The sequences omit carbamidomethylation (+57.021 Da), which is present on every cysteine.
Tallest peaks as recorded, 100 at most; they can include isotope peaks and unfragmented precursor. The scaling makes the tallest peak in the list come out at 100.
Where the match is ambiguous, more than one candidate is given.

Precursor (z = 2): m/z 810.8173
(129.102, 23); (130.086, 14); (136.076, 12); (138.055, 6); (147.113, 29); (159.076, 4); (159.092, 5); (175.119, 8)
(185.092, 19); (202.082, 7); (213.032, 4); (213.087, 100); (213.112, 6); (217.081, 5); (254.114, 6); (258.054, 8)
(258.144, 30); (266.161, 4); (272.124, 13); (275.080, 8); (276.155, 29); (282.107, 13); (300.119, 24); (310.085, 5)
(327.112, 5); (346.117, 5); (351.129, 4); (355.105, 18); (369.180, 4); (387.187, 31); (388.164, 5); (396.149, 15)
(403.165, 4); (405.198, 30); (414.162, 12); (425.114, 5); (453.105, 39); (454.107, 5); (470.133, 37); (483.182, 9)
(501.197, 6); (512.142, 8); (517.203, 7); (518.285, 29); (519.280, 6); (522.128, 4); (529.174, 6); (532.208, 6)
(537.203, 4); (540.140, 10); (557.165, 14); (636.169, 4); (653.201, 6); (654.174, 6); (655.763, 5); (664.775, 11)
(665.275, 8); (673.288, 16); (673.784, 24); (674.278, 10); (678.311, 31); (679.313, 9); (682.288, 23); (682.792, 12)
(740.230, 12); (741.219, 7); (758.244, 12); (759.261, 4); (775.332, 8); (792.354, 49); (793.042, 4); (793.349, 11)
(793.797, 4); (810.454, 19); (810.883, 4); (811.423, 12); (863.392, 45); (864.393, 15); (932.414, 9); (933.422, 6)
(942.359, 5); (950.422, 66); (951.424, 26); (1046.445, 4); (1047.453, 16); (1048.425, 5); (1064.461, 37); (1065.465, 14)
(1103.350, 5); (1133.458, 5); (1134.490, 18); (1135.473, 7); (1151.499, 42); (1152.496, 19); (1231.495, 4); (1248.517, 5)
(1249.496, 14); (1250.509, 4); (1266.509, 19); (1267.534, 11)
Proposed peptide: CN[Ammonia-loss]PDSNSANCLEEK
Assignment confidence: 35%
Also possible: none found
Observed mass: 1619.620 Da
Labelled peaks: y1-H2O 129.102, y1-NH3 130.086, y1 147.113, int. SA 159.076, int. PD-CO 185.092, int. SN 202.082, int. PD 213.087, b2 258.054, y2-H2O 258.144, int. NC 275.080, y2 276.155, int. PDS-H2O 282.107, int. PDS 300.119, a3 327.112, int. ANC 346.117, b3 355.105, y3-H2O 387.187, int. NCL 388.164, int. CLE 403.165, y3 405.198, int. PDSN 414.162, b4-NH3 453.105, b4-NH3 M+1 454.107, b4 470.133, int. NCLE 517.203, y4 518.285, a5 529.174, int. CLEE 532.208, b5-NH3 540.140, b5 557.165, b6-H2O 653.201, y12-H2O^2 673.288, y12-NH3^2 673.784, y5 678.311, y5 M+1 679.313, y12^2 682.288, y12^2 M+1 682.792, b7-H2O 740.230, b7-NH3 741.219, b7 758.244, y6-NH3 775.332, y6 792.354, y7 863.392, y7 M+1 864.393, y8-H2O 932.414, y8-H2O M+1 933.422, y8 950.422, y8 M+1 951.424, y9 1064.461, y9 M+1 1065.465, b10 1103.350, y10 1151.499, y10 M+1 1152.496, y11-H2O 1248.517, y11-NH3 1249.496, y11-NH3 M+1 1250.509

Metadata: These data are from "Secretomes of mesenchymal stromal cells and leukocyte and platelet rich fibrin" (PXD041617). Species of origin: Homo sapiens. Experimental condition: material: L-PRF conditioned medium; extract: conditioned medium, 3 kDa ultrafiltration. Digestion enzyme: trypsin. Which instrument and fragmentation? LTQ Orbitrap Elite and HCD.